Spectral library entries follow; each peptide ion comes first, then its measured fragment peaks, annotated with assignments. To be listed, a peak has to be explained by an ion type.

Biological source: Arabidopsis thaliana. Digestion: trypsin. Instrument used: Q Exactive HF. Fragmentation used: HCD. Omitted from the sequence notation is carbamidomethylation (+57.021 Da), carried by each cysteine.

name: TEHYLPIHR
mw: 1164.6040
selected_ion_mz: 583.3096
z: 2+
masses: [136.076,158.092,175.119,203.103,231.098,249.099,267.108,273.134,295.151,301.129,312.179,348.205,350.145,368.157,414.216,468.264,503.225,505.290,522.315,531.222,618.373,635.398,781.442,798.462,935.518]
heights: [29,3,56,11,3,9,10,24,12,36,8,5,16,51,8,26,11,14,92,15,7,72,5,100,16]
assignment: ["immonium Y","y(1)-NH3","y(1)","a(2)","b(2)","int(EH-H2O)","int(EH)","int(HY-CO)","y(2)-NH3","int(HY)","y(2)","int(PIH)","b(3)-H2O","b(3)","int(HYL)","y(7)²⁺","a(4)","y(4)-NH3","y(4)","b(4)","y(5)-NH3","y(5)","y(6)-NH3","y(6)","y(7)"]
Match confidence: 0.99

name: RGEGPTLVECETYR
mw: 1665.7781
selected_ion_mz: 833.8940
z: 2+
masses: [136.075,157.108,158.092,175.119,197.103,315.177,321.156,343.172,439.231,728.307,810.446,824.891,825.385,939.486,1200.562,1228.556,1267.596,1510.687]
heights: [16,6,11,70,5,5,5,21,20,16,15,13,100,19,7,12,7,15]
assignment: ["immonium Y","y(1)-H2O","y(1)-NH3","y(1)","b(2)-NH3","a(3)","y(2)-NH3","b(3)","y(3)","y(5)","b(8)","precursor-H2O²⁺","precursor-NH3²⁺","b(9)","a(11)","b(11)","y(10)","y(13)"]
Match confidence: 0.99

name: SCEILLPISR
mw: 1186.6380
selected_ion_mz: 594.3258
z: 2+
masses: [175.119,248.071,377.117,472.291,585.375,698.455,811.535,940.583]
heights: [46,34,25,100,40,84,36,90]
assignment: ["y(1)","b(2)","b(3)","y(4)","y(5)","y(6)","y(7)","y(8)"]
Match confidence: 0.99

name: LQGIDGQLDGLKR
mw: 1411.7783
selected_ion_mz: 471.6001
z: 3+
masses: [143.118,158.093,171.113,175.120,225.123,237.163,242.151,286.141,301.115,406.735,473.320,501.274,588.347,701.429,886.514,1001.531]
heights: [100,17,23,86,16,11,39,19,19,14,83,17,76,81,47,21]
assignment: ["int(GI-CO)","y(1)-NH3","int(GI)","y(1)","b(2)-NH3","y(4)²⁺","b(2)","int(GID)","int(DGQ)","y(7)-NH3²⁺","y(4)","y(9)²⁺","y(5)","y(6)","y(8)","y(9)"]
Match confidence: 0.99